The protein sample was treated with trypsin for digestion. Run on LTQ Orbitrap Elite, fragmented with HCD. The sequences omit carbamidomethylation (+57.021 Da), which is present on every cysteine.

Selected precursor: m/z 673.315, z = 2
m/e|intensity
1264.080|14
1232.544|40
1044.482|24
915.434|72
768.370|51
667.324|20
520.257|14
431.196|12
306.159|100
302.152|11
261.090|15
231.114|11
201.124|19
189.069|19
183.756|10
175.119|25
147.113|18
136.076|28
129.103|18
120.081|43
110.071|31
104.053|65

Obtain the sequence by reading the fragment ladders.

The neutral mass is 1344.615 Da for the 2+ precursor at m/z 673.315.

From a start of water plus a proton (19.018), the y ions read from the C-terminal end:
y1 175.119: +156.101 = R
y2 306.159: +131.040 = M
y4 520.257: +214.098 = possibly D + V
y5 667.324: +147.067 = F
y6 768.370: +101.046 = T
y7 915.434: +147.064 = F
y8 1044.482: +129.048 = E
y10 1232.544: +188.062 = possibly G + M, or S + T
What is left from the last y ion to MH+: 113.08 = L/I

Take a proton (1.007) as the start and read the b series from the N-terminus:
b ion 302.152: +301.145 = an open gap
b ion 431.196: +129.044 = E

Sequence with mass gaps: L{188.062}EFTF{214.098}MR. Any L could be I.

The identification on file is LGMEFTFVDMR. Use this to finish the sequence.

GM accounts for the 188.062 gap (calc. 188.062).
VD accounts for the 214.098 gap (calc. 214.095).
The whole peptide comes to 1344.621 Da, against 1344.615 measured.

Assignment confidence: 0.99
Marked peaks: 104.053: imm(M), 120.081: imm(F), 175.119: y1, 189.069: int GM, 261.090: int ME, 302.152: b3, 306.159: y2, 431.196: b4, 520.257: y4, 667.324: y5, 768.370: y6, 915.434: y7, 1044.482: y8, 1232.544: y10